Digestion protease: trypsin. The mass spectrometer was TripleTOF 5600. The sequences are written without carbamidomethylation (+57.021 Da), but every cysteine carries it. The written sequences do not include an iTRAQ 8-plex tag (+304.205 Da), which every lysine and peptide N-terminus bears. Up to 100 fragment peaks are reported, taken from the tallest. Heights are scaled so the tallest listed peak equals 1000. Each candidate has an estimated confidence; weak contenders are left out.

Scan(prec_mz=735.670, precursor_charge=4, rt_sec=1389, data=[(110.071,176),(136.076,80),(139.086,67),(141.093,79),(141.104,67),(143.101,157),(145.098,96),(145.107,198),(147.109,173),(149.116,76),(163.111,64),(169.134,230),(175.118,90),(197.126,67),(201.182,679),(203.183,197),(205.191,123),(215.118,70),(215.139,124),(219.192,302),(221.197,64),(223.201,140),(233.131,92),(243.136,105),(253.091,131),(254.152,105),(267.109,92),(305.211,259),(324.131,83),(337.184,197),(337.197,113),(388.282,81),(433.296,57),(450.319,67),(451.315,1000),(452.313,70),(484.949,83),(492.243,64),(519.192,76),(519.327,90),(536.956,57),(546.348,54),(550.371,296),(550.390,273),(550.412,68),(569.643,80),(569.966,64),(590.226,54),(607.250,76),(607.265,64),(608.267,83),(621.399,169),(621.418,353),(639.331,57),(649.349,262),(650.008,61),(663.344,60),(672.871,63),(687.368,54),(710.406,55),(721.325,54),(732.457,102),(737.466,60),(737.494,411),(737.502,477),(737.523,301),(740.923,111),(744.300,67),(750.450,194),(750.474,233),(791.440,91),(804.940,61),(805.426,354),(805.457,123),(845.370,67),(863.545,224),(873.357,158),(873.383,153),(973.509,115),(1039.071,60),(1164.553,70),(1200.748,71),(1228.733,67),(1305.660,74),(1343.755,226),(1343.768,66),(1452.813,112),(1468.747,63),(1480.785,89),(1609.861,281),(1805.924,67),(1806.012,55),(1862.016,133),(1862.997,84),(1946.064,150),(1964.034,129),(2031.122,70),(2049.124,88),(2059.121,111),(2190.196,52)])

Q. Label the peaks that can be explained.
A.
H immonium 110.071
whole tag 305.211
int(AHD) 324.131
y1 451.315
int(HDHE) 519.192
b4^2+ 546.348
y2 550.390
b9^3+ 569.643
y3 621.418
y4-H2O 732.457
b1 737.523
b7^2+ 740.923
y4 750.474
b8^2+ 805.426
y5 863.545
b13^2+ 1039.071
a5 1200.748
b5 1228.733
b6 1343.768
b8 1609.861
b10 1806.012
b11 1862.997
b12-H2O 1946.064
b12 1964.034
b13-H2O 2059.121
b14 2190.196

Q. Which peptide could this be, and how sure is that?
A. KPWAHDHEPVGTLLEAVK
Match confidence: almost certain

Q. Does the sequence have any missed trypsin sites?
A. The peptide contains none.